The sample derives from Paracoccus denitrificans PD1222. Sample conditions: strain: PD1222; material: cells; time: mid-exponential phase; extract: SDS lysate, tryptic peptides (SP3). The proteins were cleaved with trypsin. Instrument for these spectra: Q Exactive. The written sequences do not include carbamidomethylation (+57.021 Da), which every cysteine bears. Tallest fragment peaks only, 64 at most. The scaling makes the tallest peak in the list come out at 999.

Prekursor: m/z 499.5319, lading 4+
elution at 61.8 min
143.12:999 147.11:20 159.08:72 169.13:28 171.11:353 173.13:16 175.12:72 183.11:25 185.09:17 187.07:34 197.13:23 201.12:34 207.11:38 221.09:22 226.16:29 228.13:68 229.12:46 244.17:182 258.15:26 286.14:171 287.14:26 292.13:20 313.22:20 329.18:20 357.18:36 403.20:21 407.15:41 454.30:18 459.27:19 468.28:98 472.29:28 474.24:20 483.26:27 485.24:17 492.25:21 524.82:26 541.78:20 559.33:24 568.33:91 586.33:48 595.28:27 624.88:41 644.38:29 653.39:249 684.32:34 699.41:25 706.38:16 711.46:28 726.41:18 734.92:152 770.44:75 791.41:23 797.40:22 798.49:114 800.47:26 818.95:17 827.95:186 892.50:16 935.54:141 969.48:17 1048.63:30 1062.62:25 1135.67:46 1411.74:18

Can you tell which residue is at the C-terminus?
K, that is, lysine.

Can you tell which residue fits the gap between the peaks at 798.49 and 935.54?
Observed difference: 137.05. Matching residue: histidine (H). Residue mass: 137.06.

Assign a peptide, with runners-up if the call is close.
AVGLDAYGLSIHSTRPIPK
Conf.: secure, 99%

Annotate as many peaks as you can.
143.12 -> a2, 171.11 -> b2, 653.39 -> y12^2, 827.95 -> y15^2, 244.17 -> y2, 286.14 -> internal GLD, 734.92 -> y13^2, 935.54 -> y8, 798.49 -> y7, 468.28 -> y8^2, 568.33 -> y10^2, 770.44 -> y14^2, 159.08 -> internal DA-CO, 228.13 -> b3, 1135.67 -> y10, 229.12 -> internal LD, 407.15 -> internal DAYG, 624.88 -> y11^2, 357.18 -> internal GLDA, 201.12 -> internal LS, 187.07 -> internal DA, 1048.63 -> y9, 644.38 -> y12-H2O^2, 226.16 -> y2-H2O, 711.46 -> y6, 258.15 -> internal GLS, 524.82 -> y9^2, 183.11 -> internal LS-H2O, 559.33 -> y10-H2O^2, 221.09 -> internal YG, 292.13 -> internal AYG, 147.11 -> y1, 459.27 -> y8-H2O^2, 454.30 -> y4, 726.41 -> y13-NH3^2, 818.95 -> y15-H2O^2, 173.13 -> internal LS-CO
Probably co-isolated: HPYTQGLLNSLPR (3+, m/z 499.27): 175.12 -> y1, 472.29 -> y4, 586.33 -> y5, 684.32 -> b6, 699.41 -> y6, 797.40 -> b7